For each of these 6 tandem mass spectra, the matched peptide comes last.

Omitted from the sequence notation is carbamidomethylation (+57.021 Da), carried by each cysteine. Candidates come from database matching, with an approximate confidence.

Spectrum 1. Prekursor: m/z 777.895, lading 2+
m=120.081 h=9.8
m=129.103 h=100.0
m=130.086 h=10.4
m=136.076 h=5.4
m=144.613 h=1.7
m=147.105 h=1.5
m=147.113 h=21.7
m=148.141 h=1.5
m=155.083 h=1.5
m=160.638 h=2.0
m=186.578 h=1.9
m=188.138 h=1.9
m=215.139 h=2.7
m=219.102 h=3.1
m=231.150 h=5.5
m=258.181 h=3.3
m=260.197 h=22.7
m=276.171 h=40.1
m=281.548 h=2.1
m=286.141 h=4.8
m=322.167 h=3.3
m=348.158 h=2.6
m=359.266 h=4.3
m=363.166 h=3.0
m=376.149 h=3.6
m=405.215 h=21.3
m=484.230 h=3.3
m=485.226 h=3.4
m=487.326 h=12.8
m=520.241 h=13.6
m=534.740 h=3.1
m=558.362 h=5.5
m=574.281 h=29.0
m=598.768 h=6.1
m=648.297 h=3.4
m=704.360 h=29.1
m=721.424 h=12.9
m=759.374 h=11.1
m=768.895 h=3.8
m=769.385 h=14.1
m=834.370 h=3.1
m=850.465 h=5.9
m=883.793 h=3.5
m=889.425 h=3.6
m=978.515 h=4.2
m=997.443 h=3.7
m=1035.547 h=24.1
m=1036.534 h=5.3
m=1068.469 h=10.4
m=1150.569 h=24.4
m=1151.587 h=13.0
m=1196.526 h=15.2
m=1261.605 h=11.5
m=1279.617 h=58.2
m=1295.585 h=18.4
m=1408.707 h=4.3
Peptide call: FKEDGQEYAQVIK
Probability: 0.99
Matched peaks: {"147.113": "y(1)+", "260.197": "y(2)+", "359.266": "y(3)+", "487.326": "y(4)+", "558.362": "y(5)+", "721.424": "y(6)+", "850.465": "y(7)+", "978.515": "y(8)+", "1035.547": "y(9)+", "1150.569": "y(10)+", "1279.617": "y(11)+", "704.360": "y(12)++", "276.171": "b(2)+", "405.215": "b(3)+", "520.241": "b(4)+", "834.370": "b(7)+", "997.443": "b(8)+", "1068.469": "b(9)+", "534.740": "b(9)++", "1196.526": "b(10)+", "598.768": "b(10)++", "1295.585": "b(11)+", "648.297": "b(11)++", "129.103": "y(1)-H2O+", "130.086": "y(1)-NH3+", "1261.605": "y(11)-H2O+", "768.895": "p-H2O++", "769.385": "p-NH3++", "363.166": "YAQ internal", "120.081": "immonium F", "136.076": "immonium Y"}

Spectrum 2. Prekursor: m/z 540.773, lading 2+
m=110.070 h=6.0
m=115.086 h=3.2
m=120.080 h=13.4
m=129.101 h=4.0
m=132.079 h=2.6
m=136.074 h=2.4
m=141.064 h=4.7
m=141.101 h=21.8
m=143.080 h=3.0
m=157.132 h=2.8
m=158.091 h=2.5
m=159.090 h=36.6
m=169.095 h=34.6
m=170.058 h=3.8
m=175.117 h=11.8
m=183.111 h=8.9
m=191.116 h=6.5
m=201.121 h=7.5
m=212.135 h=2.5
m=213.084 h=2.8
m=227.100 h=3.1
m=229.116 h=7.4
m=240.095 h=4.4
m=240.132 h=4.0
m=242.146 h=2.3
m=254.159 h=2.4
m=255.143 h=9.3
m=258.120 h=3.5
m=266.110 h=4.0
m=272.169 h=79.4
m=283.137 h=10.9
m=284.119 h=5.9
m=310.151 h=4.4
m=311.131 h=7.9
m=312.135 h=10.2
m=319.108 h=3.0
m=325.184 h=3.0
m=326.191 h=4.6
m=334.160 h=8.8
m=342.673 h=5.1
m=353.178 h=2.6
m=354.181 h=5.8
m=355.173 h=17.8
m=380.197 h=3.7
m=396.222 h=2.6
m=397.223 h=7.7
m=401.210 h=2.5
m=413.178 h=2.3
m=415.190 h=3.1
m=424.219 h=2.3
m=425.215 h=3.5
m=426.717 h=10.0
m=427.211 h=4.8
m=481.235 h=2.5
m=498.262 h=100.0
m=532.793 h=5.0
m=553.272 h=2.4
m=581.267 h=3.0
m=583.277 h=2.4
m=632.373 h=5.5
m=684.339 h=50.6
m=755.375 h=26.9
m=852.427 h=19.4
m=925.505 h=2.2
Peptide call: LDPAWPEPR
Probability: 0.99
Protein match: Tetratricopeptide repeat protein 5 (TTC5, Q8N0Z6)
Matched peaks: {"175.117": "y(1)+", "272.169": "y(2)+", "401.210": "y(3)+", "498.262": "y(4)+", "684.339": "y(5)+", "342.673": "y(5)++", "755.375": "y(6)+", "852.427": "y(7)+", "426.717": "y(7)++", "229.116": "b(2)+", "583.277": "b(5)+", "158.091": "y(1)-NH3+", "254.159": "y(2)-H2O+", "255.143": "y(2)-NH3+", "481.235": "y(4)-NH3+", "334.160": "y(5)-NH3++", "201.121": "a(2)+", "141.101": "PA-CO internal", "169.095": "PA internal", "213.084": "DP internal", "227.100": "PE internal", "258.120": "AW internal", "284.119": "DPA internal", "355.173": "PAW internal", "413.178": "WPE internal", "581.267": "PAWPE internal", "159.090": "immonium W"}

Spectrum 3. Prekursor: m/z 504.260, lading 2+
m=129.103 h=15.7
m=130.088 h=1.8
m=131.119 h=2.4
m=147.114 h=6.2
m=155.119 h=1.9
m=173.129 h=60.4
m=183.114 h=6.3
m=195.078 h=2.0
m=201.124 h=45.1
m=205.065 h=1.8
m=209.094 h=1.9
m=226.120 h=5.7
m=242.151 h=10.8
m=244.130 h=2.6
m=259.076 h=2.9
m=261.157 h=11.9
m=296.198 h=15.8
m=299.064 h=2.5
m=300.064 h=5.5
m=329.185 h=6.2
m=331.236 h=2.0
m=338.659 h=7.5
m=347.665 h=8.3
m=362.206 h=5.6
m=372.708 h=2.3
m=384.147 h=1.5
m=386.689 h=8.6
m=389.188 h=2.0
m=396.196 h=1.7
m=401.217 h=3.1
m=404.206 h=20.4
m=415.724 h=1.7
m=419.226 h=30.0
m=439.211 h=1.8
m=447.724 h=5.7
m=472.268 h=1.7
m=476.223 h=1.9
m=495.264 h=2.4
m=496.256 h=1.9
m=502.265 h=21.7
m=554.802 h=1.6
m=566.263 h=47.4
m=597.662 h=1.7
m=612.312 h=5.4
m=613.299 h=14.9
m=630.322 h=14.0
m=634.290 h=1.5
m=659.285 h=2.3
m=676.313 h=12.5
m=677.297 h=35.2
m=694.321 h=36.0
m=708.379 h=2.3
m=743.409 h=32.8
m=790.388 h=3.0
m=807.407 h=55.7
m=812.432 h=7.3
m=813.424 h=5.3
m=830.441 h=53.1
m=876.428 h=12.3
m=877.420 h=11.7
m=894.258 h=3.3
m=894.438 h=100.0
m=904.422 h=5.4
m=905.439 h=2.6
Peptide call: ISLQM(ox)GTNK
Probability: 0.90
Matched peaks: {"147.114": "y(1)+", "261.157": "y(2)+", "362.206": "y(3)+", "419.226": "y(4)+", "566.263": "y(5)+", "694.321": "y(6)+", "347.665": "y(6)++", "807.407": "y(7)+", "404.206": "y(7)++", "894.438": "y(8)+", "447.724": "y(8)++", "201.124": "b(2)+", "129.103": "y(1)-H2O+", "130.088": "y(1)-NH3+", "244.130": "y(2)-NH3+", "401.217": "y(4)-H2O+", "502.265": "y(5)-CH4SO+", "630.322": "y(6)-CH4SO+", "676.313": "y(6)-H2O+", "677.297": "y(6)-NH3+", "338.659": "y(6)-H2O++", "743.409": "y(7)-CH4SO+", "830.441": "y(8)-CH4SO+", "876.428": "y(8)-H2O+", "877.420": "y(8)-NH3+", "415.724": "y(8)-CH4SO++", "439.211": "y(8)-NH3++", "183.114": "b(2)-H2O+", "296.198": "b(3)-H2O+", "173.129": "a(2)+", "472.268": "p-CH4SO++", "495.264": "p-H2O++", "205.065": "M(ox)G internal", "242.151": "LQ internal", "329.185": "SLQ internal", "389.188": "LQM(ox) internal"}

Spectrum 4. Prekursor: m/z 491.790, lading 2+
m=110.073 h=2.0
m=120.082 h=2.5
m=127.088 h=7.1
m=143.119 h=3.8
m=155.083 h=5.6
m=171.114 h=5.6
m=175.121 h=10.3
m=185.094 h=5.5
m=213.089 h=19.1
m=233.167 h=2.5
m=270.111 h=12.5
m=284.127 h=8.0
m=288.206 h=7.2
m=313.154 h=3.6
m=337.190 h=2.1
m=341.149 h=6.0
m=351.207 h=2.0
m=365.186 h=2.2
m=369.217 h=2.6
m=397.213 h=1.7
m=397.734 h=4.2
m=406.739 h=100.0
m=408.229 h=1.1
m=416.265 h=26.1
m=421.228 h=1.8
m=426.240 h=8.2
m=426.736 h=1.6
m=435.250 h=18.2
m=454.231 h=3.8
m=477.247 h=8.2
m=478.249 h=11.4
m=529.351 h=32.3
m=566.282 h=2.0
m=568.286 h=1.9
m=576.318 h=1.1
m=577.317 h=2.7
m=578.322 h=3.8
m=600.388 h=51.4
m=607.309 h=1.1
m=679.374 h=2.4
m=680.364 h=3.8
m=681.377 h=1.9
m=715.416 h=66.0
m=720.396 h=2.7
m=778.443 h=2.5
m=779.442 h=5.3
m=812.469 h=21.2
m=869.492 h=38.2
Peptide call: LGPDAIQLR
Probability: 0.99
Protein match: Docking protein 3 (DOK3, Q7L591)
Matched peaks: {"175.121": "y(1)+", "288.206": "y(2)+", "416.265": "y(3)+", "529.351": "y(4)+", "600.388": "y(5)+", "715.416": "y(6)+", "812.469": "y(7)+", "406.739": "y(7)++", "869.492": "y(8)+", "435.250": "y(8)++", "171.114": "b(2)+", "454.231": "b(5)+", "397.734": "y(7)-H2O++", "426.240": "y(8)-H2O++", "426.736": "y(8)-NH3++", "365.186": "b(4)-H2O+", "143.119": "a(2)+", "127.088": "GP-CO internal", "155.083": "GP internal", "185.094": "PD-CO internal", "213.089": "PD internal", "270.111": "GPD internal", "284.127": "PDA internal", "341.149": "GPDA internal", "397.213": "PDAI internal"}

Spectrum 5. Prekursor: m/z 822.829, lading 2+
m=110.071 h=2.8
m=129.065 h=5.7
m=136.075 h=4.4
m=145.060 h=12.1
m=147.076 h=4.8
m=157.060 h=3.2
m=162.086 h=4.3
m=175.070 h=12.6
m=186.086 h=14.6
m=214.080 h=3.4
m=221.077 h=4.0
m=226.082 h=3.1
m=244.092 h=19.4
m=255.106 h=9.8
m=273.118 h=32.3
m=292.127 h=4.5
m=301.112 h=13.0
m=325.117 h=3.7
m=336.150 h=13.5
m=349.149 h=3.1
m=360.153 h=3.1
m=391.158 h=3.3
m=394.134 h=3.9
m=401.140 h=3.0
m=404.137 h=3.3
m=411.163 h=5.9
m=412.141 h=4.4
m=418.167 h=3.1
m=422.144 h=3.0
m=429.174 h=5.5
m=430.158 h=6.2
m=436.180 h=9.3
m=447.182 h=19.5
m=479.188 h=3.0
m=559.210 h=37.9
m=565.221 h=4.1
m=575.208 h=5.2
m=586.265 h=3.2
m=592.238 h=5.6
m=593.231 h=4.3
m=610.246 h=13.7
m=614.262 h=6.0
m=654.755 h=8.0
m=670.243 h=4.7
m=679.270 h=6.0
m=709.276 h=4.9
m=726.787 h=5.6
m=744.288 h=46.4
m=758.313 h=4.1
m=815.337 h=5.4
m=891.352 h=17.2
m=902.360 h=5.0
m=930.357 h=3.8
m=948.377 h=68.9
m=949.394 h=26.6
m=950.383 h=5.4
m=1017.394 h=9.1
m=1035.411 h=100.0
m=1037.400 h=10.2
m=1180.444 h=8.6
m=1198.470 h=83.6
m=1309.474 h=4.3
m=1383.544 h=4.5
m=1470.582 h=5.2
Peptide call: SSSGQYSGFGQHGSGSD
Probability: 0.99
Protein match: Filaggrin-2 (FLG2, Q5D862)
Matched peaks: {"221.077": "y(2)+", "422.144": "y(5)+", "559.210": "y(6)+", "744.288": "y(8)+", "891.352": "y(9)+", "948.377": "y(10)+", "1035.411": "y(11)+", "1198.470": "y(12)+", "1383.544": "y(14)+", "1470.582": "y(15)+", "175.070": "b(2)+", "447.182": "b(5)+", "610.246": "b(6)+", "404.137": "y(5)-H2O+", "670.243": "y(7)-NH3+", "930.357": "y(10)-H2O+", "1017.394": "y(11)-H2O+", "1180.444": "y(12)-H2O+", "654.755": "y(13)-H2O++", "726.787": "y(15)-H2O++", "157.060": "b(2)-H2O+", "244.092": "b(3)-H2O+", "301.112": "b(4)-H2O+", "429.174": "b(5)-H2O+", "430.158": "b(5)-NH3+", "592.238": "b(6)-H2O+", "679.270": "b(7)-H2O+", "147.076": "a(2)+", "145.060": "SG internal", "186.086": "GQ internal", "255.106": "SGQ-H2O internal", "273.118": "SGQ internal", "292.127": "QY internal", "349.149": "GQY internal", "436.180": "SGQY internal", "110.071": "immonium H", "136.075": "immonium Y"}

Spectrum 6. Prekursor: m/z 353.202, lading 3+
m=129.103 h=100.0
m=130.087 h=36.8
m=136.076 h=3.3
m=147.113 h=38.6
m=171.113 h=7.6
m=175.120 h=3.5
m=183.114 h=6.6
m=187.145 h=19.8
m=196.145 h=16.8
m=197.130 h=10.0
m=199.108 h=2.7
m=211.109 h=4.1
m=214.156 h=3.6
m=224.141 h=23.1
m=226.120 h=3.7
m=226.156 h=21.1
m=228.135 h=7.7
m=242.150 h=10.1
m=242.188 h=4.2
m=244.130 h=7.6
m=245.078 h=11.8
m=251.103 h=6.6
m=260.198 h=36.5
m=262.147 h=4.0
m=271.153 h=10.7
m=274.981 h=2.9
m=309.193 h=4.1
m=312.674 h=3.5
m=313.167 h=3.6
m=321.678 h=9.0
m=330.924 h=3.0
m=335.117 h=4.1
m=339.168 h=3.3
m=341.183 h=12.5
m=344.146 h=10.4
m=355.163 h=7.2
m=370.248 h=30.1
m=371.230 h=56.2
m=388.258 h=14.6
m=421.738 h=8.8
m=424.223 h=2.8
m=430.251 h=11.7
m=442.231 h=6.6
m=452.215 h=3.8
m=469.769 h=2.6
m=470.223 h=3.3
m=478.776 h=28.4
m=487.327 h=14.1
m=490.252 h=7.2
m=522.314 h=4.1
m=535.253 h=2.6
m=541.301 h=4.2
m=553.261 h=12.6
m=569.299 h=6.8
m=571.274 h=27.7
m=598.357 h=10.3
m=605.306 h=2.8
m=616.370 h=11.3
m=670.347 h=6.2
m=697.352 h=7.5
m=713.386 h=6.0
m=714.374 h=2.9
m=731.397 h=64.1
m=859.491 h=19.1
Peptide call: TPKDEVQLK
Probability: 0.99
Protein match: Palmitoyltransferase ZDHHC5 (ZDHHC5, Q9C0B5)
Matched peaks: {"147.113": "y(1)+", "260.198": "y(2)+", "388.258": "y(3)+", "487.327": "y(4)+", "616.370": "y(5)+", "731.397": "y(6)+", "859.491": "y(7)+", "430.251": "y(7)++", "478.776": "y(8)++", "199.108": "b(2)+", "442.231": "b(4)+", "571.274": "b(5)+", "670.347": "b(6)+", "129.103": "y(1)-H2O+", "130.087": "y(1)-NH3+", "242.188": "y(2)-H2O+", "370.248": "y(3)-H2O+", "371.230": "y(3)-NH3+", "598.357": "y(5)-H2O+", "713.386": "y(6)-H2O+", "714.374": "y(6)-NH3+", "421.738": "y(7)-NH3++", "469.769": "y(8)-H2O++", "309.193": "b(3)-H2O+", "424.223": "b(4)-H2O+", "553.261": "b(5)-H2O+", "171.113": "a(2)+", "214.156": "QL-CO internal", "226.156": "PK internal", "228.135": "VQ internal", "242.150": "QL internal", "244.130": "KD internal", "245.078": "DE internal", "341.183": "PKD internal", "344.146": "DEV internal", "470.223": "PKDE internal", "569.299": "PKDEV internal", "697.352": "PKDEVQ internal"}

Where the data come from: The sample was prepared from Homo sapiens. Fragmentation: HCD.